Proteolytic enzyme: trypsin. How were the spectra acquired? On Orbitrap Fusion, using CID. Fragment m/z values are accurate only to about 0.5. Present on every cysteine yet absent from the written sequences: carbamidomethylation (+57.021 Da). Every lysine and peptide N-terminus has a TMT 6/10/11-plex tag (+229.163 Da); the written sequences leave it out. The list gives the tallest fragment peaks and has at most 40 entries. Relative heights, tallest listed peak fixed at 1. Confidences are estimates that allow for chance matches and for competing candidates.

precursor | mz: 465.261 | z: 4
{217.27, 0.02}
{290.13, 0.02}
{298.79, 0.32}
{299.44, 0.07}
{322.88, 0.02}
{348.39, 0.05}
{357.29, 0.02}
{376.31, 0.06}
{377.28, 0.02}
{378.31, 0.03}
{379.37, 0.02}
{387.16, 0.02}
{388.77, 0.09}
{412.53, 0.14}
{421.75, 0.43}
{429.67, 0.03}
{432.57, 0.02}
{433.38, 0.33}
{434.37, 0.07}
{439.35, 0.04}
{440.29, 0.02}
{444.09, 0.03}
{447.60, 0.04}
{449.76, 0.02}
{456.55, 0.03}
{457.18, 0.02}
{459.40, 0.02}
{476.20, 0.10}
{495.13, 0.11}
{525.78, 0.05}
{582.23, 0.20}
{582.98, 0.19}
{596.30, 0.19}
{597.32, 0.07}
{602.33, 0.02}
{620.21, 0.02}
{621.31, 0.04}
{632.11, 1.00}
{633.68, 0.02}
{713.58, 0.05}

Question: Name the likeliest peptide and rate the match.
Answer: RDPDHEALVYGK (99%)

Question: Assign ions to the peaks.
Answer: y3^2 298.79, y1 376.31, y1 isotope 377.28, b8^3 388.77, b9^3 421.75, y2 433.38, y2 isotope 434.37, b10^3 476.20, b11^3 495.13, b7^2 525.78, b8^2 582.23, y3 596.30, y3 isotope 597.32, b9^2 632.11